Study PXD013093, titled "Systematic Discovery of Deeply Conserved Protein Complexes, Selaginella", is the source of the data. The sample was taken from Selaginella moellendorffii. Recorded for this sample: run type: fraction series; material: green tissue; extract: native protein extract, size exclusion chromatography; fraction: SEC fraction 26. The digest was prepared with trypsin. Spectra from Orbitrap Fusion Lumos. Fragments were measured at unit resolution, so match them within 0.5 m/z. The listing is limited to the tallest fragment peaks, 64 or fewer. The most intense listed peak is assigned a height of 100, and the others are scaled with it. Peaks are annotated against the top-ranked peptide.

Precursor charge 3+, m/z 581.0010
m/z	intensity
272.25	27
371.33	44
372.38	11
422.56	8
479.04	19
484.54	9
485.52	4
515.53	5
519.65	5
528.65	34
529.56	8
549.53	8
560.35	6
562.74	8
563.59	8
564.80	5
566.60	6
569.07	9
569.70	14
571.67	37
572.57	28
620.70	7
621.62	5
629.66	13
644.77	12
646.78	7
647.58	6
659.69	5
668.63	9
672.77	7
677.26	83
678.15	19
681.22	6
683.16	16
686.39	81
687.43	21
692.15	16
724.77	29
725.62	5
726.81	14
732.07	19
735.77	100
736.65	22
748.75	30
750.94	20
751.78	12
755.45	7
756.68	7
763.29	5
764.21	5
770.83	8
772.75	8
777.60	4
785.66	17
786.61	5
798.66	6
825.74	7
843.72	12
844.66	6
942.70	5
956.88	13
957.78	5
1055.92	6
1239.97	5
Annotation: y2 +PR = 272.25, y3 +V = 371.33, y4 +I = 484.54, y5 +S = 571.67, y7 +VD = 785.66, b5 = 515.53, b7 +GS = 659.69, b8 +L = 772.75, b9 +A = 843.72, b9++ = 422.56, b10 +L = 956.88, b10++ = 479.04, b11 +V = 1055.92, b11++ = 528.65, b13++ +DS = 629.66, b15++ +IV = 735.77, y6-H2O = 668.63, b9-H2O = 825.74, b11-H2O++ = 519.65, b13-H2O++ = 620.70, b14-H2O++ = 677.26, b15-H2O++ = 726.81, y3 iso1 = 372.38, y7 iso1 = 786.61, b9 iso1 = 844.66, b10 iso1 = 957.78
Candidate sequences:
1. LQTTAGSLALVDSIVPR [0.99]
Modifications: none; Molecular formula: C76H133N21O25; Matched intensity: 51%; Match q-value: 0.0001; Measured neutral mass: 1739.981 Da